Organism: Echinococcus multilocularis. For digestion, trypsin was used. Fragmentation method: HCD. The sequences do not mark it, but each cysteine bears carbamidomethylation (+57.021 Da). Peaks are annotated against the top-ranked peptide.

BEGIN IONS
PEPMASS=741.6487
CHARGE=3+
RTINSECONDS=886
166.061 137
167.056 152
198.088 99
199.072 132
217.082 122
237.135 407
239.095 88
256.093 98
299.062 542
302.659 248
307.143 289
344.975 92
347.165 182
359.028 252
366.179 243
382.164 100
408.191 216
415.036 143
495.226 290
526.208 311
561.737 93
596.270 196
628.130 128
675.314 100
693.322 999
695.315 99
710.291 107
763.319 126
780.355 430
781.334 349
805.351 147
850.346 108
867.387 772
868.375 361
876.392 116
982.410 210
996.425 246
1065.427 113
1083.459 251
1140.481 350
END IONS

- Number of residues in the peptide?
  22 residues long.

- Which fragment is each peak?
  307.143: y2
408.191: y3
495.226: y4
596.270: y5
693.322: y6
347.165: y6(2+)
780.355: y7
867.387: y8
996.425: y9
237.135: b2
366.179: b3
526.208: b4
710.291: b6
781.334: b7
868.375: b8
982.410: b10
1083.459: b11
1140.481: b12
675.314: y6-18
763.319: b7-18
382.164: b7-18(2+)
850.346: b8-18
1065.427: b11-18
561.737: b12-18(2+)
199.072: internal SE-18
217.082: internal SE

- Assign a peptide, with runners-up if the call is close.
  1) VHECPSASGGTGSESSPTSTCK | near certain

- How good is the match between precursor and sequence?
  The m/z calculates to 741.6478, so the error is +1.2 ppm.

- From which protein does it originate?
  Ubiquitin conjugating enzyme E2 J1 (EmuJ_000406600, A0A068Y3U3), residues 289 to 310.

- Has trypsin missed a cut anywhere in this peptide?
  Missed sites: 0.

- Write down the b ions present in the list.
  b2, b3, b4, b6, b7, b8, b10, b11 and b12.